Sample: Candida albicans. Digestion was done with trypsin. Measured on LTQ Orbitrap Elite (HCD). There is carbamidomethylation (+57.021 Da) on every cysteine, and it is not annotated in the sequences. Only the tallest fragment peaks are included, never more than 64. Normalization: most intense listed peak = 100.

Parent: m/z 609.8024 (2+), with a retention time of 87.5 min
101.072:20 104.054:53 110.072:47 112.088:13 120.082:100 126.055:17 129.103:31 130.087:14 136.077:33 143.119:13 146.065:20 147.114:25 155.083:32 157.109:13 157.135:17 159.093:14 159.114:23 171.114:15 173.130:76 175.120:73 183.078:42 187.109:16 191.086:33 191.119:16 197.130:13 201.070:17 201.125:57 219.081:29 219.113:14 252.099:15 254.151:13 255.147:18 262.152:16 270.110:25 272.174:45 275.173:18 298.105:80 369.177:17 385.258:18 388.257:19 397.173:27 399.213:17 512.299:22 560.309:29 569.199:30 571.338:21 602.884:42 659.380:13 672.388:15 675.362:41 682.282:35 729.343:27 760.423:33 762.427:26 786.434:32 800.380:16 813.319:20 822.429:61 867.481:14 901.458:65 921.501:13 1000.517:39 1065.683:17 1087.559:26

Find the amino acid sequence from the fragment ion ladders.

The precursor appears at m/z 609.8024 with charge 2+; its neutral mass is 1217.590 Da.

Reading from the C-terminal end, the y series starts at water plus a proton (19.018):
y1 175.120: +156.102 = R
y2 272.174: +97.054 = P
y3 385.258: +113.084 = L/I
y4 571.338: +186.080 = W
y5 672.388: +101.050 = T
y6 786.434: +114.046 = N
y7 901.458: +115.024 = D
y9 1087.559: +186.101 = a gap (could be S + V, in either order)
How far from the last y ion to MH+? 131.04 = M

Putting the steps together: M<186.101>DNTWLPR. This is not a full sequence. Read L as L or I.

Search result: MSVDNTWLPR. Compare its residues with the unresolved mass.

SV weighs 186.100, for the gap of 186.101.
Calculated mass 1217.586 Da; observed 1217.590 Da.

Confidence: 99%
Ion assignments: {"104.054": "immonium M", "112.088": "immonium R-NH3", "157.109": "y1-H2O", "159.093": "immonium W", "175.120": "y1", "191.086": "a2", "201.070": "b2-H2O", "219.081": "b2", "255.147": "y2-NH3", "272.174": "y2", "385.258": "y3", "571.338": "y4", "672.388": "y5", "786.434": "y6", "901.458": "y7", "1087.559": "y9"}